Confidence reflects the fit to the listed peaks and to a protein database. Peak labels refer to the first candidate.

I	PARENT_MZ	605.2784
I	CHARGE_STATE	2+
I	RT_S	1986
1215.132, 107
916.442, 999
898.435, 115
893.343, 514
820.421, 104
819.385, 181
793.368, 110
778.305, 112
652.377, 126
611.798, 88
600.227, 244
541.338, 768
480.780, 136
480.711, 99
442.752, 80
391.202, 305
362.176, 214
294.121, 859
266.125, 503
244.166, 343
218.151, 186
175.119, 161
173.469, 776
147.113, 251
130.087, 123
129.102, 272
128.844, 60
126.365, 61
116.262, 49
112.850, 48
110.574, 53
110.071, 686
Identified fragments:
  147.11 y1 +K
  218.15 y2 +A
  819.39 y9
  916.44 y10 +P
  294.12 b3 +(fo)-GAH
  893.34 b10
  129.10 y1-H2O
  130.09 y1-NH3
  898.44 y10-H2O
  266.13 a3
  110.07 imm. H
Candidate: (fo)-GAHPSGGADDVAK
Probability correct: 80%
Neutral mass: 1208.542 Da

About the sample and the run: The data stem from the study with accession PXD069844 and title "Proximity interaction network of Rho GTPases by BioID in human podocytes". organism=Homo sapiens. Sample conditions: material: immortalized podocytes, streptavidin pulldown; treatment: BioID bait Rac1; genotype: wild type. Peptides were generated by digestion with trypsin. MS instrument: Orbitrap Fusion.